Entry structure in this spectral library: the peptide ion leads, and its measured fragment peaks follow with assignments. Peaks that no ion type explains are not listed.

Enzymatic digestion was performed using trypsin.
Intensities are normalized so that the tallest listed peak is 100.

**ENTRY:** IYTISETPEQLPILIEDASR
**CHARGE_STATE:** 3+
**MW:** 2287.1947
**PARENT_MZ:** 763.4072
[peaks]
136.076 | 17 (immonium Y)
173.130 | 4 (internal IS-CO)
175.119 | 5 (y1)
201.123 | 4 (internal IS)
211.144 | 11 (internal LP)
249.160 | 11 (a2)
277.155 | 8 (b2)
324.227 | 4 (internal LPI)
333.188 | 8 (y3)
355.161 | 17 (internal PEQ)
360.194 | 7 (b3-H2O)
378.204 | 6 (b3)
448.220 | 6 (y4)
456.210 | 3 (internal TPEQ)
468.243 | 5 (internal PEQL)
473.274 | 3 (b4-H2O)
577.258 | 15 (y5)
690.342 | 26 (y6)
790.401 | 10 (b7-H2O)
803.426 | 40 (y7)
808.413 | 6 (b7)
916.513 | 12 (y8)
1013.563 | 100 (y9)
1126.643 | 7 (y10)
1144.551 | 5 (b10-H2O)
1162.568 | 4 (b10)
1254.718 | 3 (y11)
1480.794 | 5 (y13)
Conf.: secure

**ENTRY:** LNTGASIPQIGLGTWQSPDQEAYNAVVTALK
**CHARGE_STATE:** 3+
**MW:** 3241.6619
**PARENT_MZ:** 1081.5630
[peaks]
147.113 | 12 (y1)
159.090 | 25 (immonium W)
216.098 | 9 (internal NT)
226.120 | 21 (internal PQ)
260.198 | 10 (y2)
331.234 | 10 (y3)
339.203 | 14 (internal IPQ)
344.156 | 8 (internal NTGA)
432.286 | 32 (y4)
526.256 | 21 (b6-H2O)
531.342 | 27 (y5)
640.334 | 38 (b7-NH3)
657.362 | 12 (b7)
701.467 | 9 (y7)
815.504 | 21 (y8)
864.452 | 7 (b9-H2O)
978.560 | 36 (y9)
1039.516 | 10 (y19^2)
1049.597 | 37 (y10)
1178.644 | 24 (y11)
1306.706 | 20 (y12)
1421.736 | 10 (y13)
1501.752 | 8 (y14-NH3)
1518.781 | 100 (y14)
1605.811 | 36 (y15)
1715.858 | 9 (y16-H2O)
2248.144 | 8 (y21)
2569.330 | 25 (y24-NH3)
2586.342 | 68 (y24)
Conf.: secure

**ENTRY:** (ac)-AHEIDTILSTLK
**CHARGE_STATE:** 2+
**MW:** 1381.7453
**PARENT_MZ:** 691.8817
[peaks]
110.071 | 39 (immonium H)
129.101 | 12 (y1-H2O)
147.113 | 13 (y1)
223.119 | 4 (a2)
251.114 | 38 (b2)
260.197 | 8 (y2)
267.108 | 6 (internal HE)
352.161 | 8 (a3)
380.156 | 38 (b3)
448.278 | 13 (y4)
493.241 | 11 (b4)
553.282 | 9 (b10-H2O^2)
561.361 | 9 (y5)
608.265 | 12 (b5)
709.314 | 12 (b6)
775.492 | 10 (y7)
804.390 | 19 (b7-H2O)
822.401 | 15 (b7)
890.518 | 33 (y8)
935.483 | 15 (b8)
1003.606 | 43 (y9)
1004.498 | 3 (b9-H2O)
1105.561 | 4 (b10-H2O)
1114.625 | 5 (y10-H2O)
1132.645 | 43 (y10)
1269.705 | 50 (y11)
1382.754 | 100 (prec)
Conf.: secure

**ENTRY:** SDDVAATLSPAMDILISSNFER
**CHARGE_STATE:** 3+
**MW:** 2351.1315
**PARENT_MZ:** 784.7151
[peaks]
120.081 | 29 (immonium F)
203.066 | 11 (b2)
256.129 | 9 (internal SPA)
318.093 | 43 (b3)
415.163 | 30 (internal PAMD)
417.161 | 14 (b4)
488.201 | 8 (b5)
559.241 | 9 (b6)
565.273 | 10 (y4)
652.302 | 31 (y5)
721.326 | 11 (y6-H2O)
739.337 | 100 (y6)
755.363 | 11 (b8-H2O)
852.420 | 91 (y7)
860.409 | 8 (b9)
965.503 | 55 (y8)
1078.585 | 14 (y9)
1193.612 | 23 (y10)
1492.757 | 12 (y13)
Conf.: secure

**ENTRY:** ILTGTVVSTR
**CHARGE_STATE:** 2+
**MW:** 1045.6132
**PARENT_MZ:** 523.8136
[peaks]
175.119 | 2 (y1)
187.144 | 1 (internal LT-CO)
199.180 | 37 (a2)
215.139 | 2 (internal LT)
227.176 | 17 (b2)
242.113 | 1 (internal TGT-H2O)
260.124 | 1 (internal TGT)
328.226 | 2 (b3)
363.199 | 4 (y3)
462.268 | 10 (y4)
561.337 | 9 (y5)
662.382 | 7 (y6)
719.404 | 26 (y7)
802.443 | 6 (y8-H2O)
820.452 | 100 (y8)
915.524 | 3 (y9-H2O)
933.536 | 13 (y9)
Conf.: secure

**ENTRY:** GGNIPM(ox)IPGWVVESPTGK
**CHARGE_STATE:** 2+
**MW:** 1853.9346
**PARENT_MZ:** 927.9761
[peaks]
115.052 | 7 (b2)
129.102 | 25 (y1-H2O)
229.093 | 40 (b3)
245.096 | 31 (internal PM(ox))
358.180 | 22 (internal IPM(ox))
402.236 | 9 (y4)
440.229 | 4 (internal PGWV)
489.268 | 11 (y5)
539.299 | 4 (internal PGWVV)
569.235 | 3 (b6-NH3)
586.264 | 6 (b6)
618.311 | 9 (y6)
635.349 | 5 (y12^2)
668.341 | 6 (internal PGWVVE)
671.354 | 6 (a7)
682.321 | 2 (b7-NH3)
699.350 | 10 (b7)
717.378 | 11 (y7)
816.448 | 8 (y8)
1002.522 | 3 (y9)
1059.547 | 6 (y10)
1156.601 | 100 (y11)
1269.684 | 12 (y12)
1416.723 | 3 (y13)
1449.771 | 30 (y14-CH4SO)
1513.774 | 57 (y14)
Conf.: secure